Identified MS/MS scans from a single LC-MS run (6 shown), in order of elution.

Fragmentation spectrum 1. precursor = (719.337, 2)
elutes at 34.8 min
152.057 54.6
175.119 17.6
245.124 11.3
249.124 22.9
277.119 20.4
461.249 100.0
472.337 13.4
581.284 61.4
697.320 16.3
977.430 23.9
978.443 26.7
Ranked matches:
  FETGSSRPDAQSR [0.90]
Explained intensity: 70% | Order not shown by the fragments: F1-E2, T3-D9, A10-S12
Assignments:
* 175.119 = y1
* 245.124 = y2-17
* 249.124 = a2
* 277.119 = b2
* 461.249 = y4
* 581.284 = y11^2
* 977.430 = b9

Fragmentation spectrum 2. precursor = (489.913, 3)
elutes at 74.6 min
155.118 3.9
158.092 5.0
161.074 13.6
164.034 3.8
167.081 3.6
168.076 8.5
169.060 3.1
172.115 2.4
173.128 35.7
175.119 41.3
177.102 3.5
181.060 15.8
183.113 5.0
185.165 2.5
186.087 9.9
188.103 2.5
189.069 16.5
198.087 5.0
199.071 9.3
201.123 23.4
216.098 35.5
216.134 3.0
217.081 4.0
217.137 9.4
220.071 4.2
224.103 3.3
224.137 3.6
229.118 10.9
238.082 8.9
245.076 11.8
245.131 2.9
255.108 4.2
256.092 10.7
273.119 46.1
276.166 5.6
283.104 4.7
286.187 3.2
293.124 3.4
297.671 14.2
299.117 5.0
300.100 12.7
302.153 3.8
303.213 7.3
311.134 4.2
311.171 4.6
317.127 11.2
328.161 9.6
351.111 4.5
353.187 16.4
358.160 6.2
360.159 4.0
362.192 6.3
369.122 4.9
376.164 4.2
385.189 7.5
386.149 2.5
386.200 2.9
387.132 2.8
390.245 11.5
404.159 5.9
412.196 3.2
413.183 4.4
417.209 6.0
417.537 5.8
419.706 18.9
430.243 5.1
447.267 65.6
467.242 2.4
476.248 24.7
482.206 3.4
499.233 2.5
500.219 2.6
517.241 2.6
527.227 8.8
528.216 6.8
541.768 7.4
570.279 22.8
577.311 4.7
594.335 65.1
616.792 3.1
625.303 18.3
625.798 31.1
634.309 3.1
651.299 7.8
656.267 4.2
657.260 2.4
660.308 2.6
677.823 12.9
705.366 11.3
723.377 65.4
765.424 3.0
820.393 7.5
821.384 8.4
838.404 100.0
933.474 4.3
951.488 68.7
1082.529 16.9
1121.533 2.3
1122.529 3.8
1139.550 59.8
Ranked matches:
  ISQGMLDEFGSKR [0.99]
Explained intensity: 83% | Order not shown by the fragments: none
Assignments:
* 158.092 = y1-17
* 161.074 = int GM-28
* 173.128 = a2
* 175.119 = y1
* 183.113 = b2-18
* 186.087 = int QG
* 188.103 = int SQ-28
* 189.069 = int GM
* 198.087 = int SQ-18
* 201.123 = b2
* 216.098 = int SQ
* 216.134 = int SK
* 217.081 = int DE-28
* 217.137 = int ML-28
* 224.137 = y4^2
* 229.118 = int LD
* 245.076 = int DE
* 245.131 = int ML
* 255.108 = int SQG-18
* 273.119 = int SQG
* 286.187 = y2-17
* 297.671 = y5^2
* 302.153 = int GML
* 303.213 = y2
* 311.171 = b3-18
* 317.127 = int QGM
* 353.187 = y6-18^2
* 358.160 = int LDE
* 360.159 = int MLD
* 362.192 = y6^2
* 386.200 = b4
* 390.245 = y3
* 404.159 = int SQGM
* 419.706 = y7^2
* 430.243 = y4-17
* 447.267 = y4
* 467.242 = y8-18^2
* 476.248 = y8^2
* 499.233 = b5-18
* 500.219 = b5-17
* 517.241 = b5
* 541.768 = y9^2
* 570.279 = y10^2
* 577.311 = y5-17
* 594.335 = y5
* 625.303 = y11-18^2
* 625.798 = y11-17^2
* 634.309 = y11^2
* 677.823 = y12^2
* 705.366 = y6-18
* 723.377 = y6
* 820.393 = y7-18
* 821.384 = y7-17
* 838.404 = y7
* 933.474 = y8-18
* 951.488 = y8
* 1082.529 = y9
* 1121.533 = y10-18
* 1122.529 = y10-17
* 1139.550 = y10

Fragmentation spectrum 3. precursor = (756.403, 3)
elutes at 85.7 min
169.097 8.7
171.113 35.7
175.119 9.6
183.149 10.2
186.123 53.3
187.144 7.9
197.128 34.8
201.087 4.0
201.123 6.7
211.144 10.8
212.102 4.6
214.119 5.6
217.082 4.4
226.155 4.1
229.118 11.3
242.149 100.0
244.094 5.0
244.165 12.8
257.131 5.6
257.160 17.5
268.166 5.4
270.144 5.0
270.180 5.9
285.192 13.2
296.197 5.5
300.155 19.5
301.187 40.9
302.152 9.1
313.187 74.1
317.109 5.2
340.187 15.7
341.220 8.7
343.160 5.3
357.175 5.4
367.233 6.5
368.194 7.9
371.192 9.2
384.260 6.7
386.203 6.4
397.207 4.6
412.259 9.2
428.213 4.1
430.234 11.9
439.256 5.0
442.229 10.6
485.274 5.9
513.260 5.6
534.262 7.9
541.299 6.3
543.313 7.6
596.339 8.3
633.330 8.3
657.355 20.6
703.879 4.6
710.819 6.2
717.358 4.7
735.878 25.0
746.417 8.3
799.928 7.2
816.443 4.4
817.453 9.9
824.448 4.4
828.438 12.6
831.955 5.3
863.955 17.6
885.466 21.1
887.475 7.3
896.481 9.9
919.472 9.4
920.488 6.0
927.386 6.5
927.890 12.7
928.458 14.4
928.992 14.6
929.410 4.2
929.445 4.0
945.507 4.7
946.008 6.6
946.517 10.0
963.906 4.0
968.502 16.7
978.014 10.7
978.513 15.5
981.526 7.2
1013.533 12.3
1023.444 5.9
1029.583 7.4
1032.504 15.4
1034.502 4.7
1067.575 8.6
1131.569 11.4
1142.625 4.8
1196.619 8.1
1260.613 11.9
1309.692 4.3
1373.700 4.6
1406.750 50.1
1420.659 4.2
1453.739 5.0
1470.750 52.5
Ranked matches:
  AAVAVEAGKPLEVM(ox)EVNLEGPK [0.98]
Explained intensity: 72% | Order not shown by the fragments: A1-V3, E15-V16, P21-K22
Assignments:
* 171.113 = int AV
* 183.149 = int PL-28
* 186.123 = int GK
* 201.087 = int EA
* 201.123 = int VE-28
* 211.144 = int PL
* 214.119 = int VN
* 226.155 = y2-18
* 229.118 = int VE
* 242.149 = b3
* 244.165 = y2
* 257.160 = int AGK
* 270.180 = int VAV
* 285.192 = a4
* 300.155 = int AVE
* 301.187 = y3
* 313.187 = b4
* 340.187 = int PLE
* 341.220 = int AVAV
* 343.160 = int EVN
* 357.175 = int NLE
* 371.192 = int AVEA
* 384.260 = a5
* 386.203 = int EAGK
* 397.207 = int LEGP
* 412.259 = b5
* 430.234 = y4
* 439.256 = int PLEV
* 541.299 = b6
* 543.313 = y5
* 657.355 = y6
* 703.879 = y13-64^2
* 735.878 = y13^2
* 799.928 = y14^2
* 828.438 = y15^2
* 831.955 = y16-64^2
* 863.955 = y16^2
* 885.466 = y8
* 946.008 = y18-64^2
* 946.517 = y18-64^2 isotope
* 968.502 = y9-64
* 978.014 = y18^2
* 978.513 = y18^2 isotope
* 981.526 = y19-64^2
* 1013.533 = y19^2
* 1032.504 = y9
* 1067.575 = y10-64
* 1131.569 = y10
* 1196.619 = y11-64
* 1260.613 = y11
* 1309.692 = y12-64
* 1373.700 = y12
* 1406.750 = y13-64
* 1470.750 = y13

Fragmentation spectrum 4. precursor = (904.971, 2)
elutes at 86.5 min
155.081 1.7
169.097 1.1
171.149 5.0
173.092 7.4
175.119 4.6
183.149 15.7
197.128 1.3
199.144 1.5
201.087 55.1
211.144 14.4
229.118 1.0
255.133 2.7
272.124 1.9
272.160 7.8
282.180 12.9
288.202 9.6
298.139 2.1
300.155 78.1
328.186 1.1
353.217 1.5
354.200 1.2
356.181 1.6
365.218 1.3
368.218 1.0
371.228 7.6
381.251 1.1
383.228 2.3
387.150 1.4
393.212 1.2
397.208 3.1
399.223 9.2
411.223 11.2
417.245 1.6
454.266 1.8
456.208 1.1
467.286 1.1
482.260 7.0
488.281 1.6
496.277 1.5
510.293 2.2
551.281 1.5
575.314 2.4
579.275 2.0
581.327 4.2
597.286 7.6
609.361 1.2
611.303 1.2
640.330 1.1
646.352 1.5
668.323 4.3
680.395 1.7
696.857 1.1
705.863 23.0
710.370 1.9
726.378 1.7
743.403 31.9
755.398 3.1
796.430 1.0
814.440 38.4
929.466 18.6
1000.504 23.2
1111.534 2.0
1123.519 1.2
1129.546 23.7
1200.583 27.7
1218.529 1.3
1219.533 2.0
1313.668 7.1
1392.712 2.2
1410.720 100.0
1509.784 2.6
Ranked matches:
  AEVVPLAEADAPASAEIR [0.99]
Explained intensity: 92% | Order not shown by the fragments: A1-E2
Assignments:
* 169.097 = int AP
* 171.149 = int VV-28
* 173.092 = a2
* 175.119 = y1
* 183.149 = int PL-28
* 197.128 = int VP
* 199.144 = int VV
* 201.087 = b2
* 211.144 = int PL
* 229.118 = int EV
* 272.124 = int AEA
* 272.160 = a3
* 282.180 = int PLA
* 288.202 = y2
* 300.155 = b3
* 328.186 = int EVV
* 371.228 = a4
* 381.251 = int VPLA
* 387.150 = int AEAD
* 399.223 = b4
* 411.223 = int PLAE
* 417.245 = y3
* 456.208 = int PASAE
* 482.260 = int PLAEA
* 488.281 = y4
* 496.277 = b5
* 575.314 = y5
* 597.286 = int PLAEAD
* 609.361 = b6
* 646.352 = y6
* 680.395 = b7
* 696.857 = y14-18^2
* 705.863 = y14^2
* 726.378 = y7-17
* 743.403 = y7
* 755.398 = y15^2
* 796.430 = y8-18
* 814.440 = y8
* 929.466 = y9
* 1000.504 = y10
* 1111.534 = y11-18
* 1129.546 = y11
* 1200.583 = y12
* 1313.668 = y13
* 1410.720 = y14
* 1509.784 = y15

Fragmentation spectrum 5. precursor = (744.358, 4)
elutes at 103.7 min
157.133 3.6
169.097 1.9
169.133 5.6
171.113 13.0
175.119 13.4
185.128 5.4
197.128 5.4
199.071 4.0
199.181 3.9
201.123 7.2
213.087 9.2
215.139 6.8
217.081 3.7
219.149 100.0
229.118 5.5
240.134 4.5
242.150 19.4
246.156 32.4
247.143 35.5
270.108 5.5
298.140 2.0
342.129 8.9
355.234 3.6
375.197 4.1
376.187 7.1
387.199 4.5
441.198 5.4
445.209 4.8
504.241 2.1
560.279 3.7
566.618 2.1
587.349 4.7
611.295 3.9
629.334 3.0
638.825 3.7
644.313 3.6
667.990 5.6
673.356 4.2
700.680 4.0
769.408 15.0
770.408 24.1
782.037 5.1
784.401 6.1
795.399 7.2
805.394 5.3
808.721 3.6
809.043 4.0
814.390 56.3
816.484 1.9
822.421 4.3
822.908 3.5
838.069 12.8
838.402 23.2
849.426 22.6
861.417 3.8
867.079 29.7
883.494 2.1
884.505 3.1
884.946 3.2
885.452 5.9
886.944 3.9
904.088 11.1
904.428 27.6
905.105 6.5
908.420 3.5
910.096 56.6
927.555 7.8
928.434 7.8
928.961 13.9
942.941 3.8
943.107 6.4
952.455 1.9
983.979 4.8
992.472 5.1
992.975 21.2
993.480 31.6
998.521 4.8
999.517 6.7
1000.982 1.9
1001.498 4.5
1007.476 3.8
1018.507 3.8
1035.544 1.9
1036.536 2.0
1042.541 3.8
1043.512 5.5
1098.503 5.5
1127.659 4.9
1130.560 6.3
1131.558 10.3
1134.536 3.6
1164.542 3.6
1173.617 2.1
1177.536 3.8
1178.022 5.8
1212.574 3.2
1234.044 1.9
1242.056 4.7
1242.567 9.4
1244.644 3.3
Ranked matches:
  FVESAPDEVVEEARENLAAREEEEAR [0.99]
Explained intensity: 54% | Order not shown by the fragments: D7-E8, V10-E11, A13-E15, N16-A18, A19-E22
Assignments:
* 157.133 = int LA-28
* 169.097 = int AP
* 175.119 = y1
* 185.128 = int LA
* 199.071 = int ES-18
* 201.123 = int VE-28
* 213.087 = int PD
* 217.081 = int ES
* 219.149 = a2
* 229.118 = int VE
* 246.156 = y2
* 247.143 = b2
* 342.129 = int PDE
* 375.197 = y3
* 376.187 = b3
* 441.198 = int PDEV
* 445.209 = b4-18
* 504.241 = y4
* 644.313 = y11^2
* 700.680 = y18^3
* 782.037 = y20^3
* 814.390 = y21^3
* 822.421 = y14^2
* 838.069 = y22^3
* 838.402 = y22^3 isotope
* 867.079 = y23^3
* 886.944 = y15^2
* 910.096 = y24^3
* 942.941 = y16-17^2
* 943.107 = y25^3
* 992.472 = y17-17^2
* 993.480 = b18^2
* 1000.982 = y17^2
* 1212.574 = y21-17^2

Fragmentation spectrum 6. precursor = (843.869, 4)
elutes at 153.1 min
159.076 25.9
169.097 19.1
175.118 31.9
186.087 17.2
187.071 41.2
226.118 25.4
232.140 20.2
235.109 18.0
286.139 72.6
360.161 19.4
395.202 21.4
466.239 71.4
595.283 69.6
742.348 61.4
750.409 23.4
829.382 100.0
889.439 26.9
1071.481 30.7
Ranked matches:
  DAVAGSNMNEGGSYGIHYSYDLGGGASFEAGYR [0.90]
Explained intensity: 81% | Order not shown by the fragments: D1-A2, A4-L22, G23-A26, G31-Y32
Assignments:
* 159.076 = a2
* 175.118 = y1
* 186.087 = int GGA
* 187.071 = b2
* 235.109 = int SF
* 286.139 = b3
* 395.202 = y3
* 466.239 = y4
* 595.283 = y5
* 742.348 = y6
* 829.382 = y7
* 1071.481 = y11

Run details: Species listed for the study: Alteromonas macleodii and Ruegeria pomeroyi DSS-3. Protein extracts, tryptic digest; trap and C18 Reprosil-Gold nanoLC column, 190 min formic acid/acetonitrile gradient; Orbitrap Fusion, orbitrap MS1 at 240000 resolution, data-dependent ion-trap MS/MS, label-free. Conditions of this sample: strain: DSS-3; material: cells; medium: acetate. Digestion: trypsin. Which instrument? Orbitrap Fusion.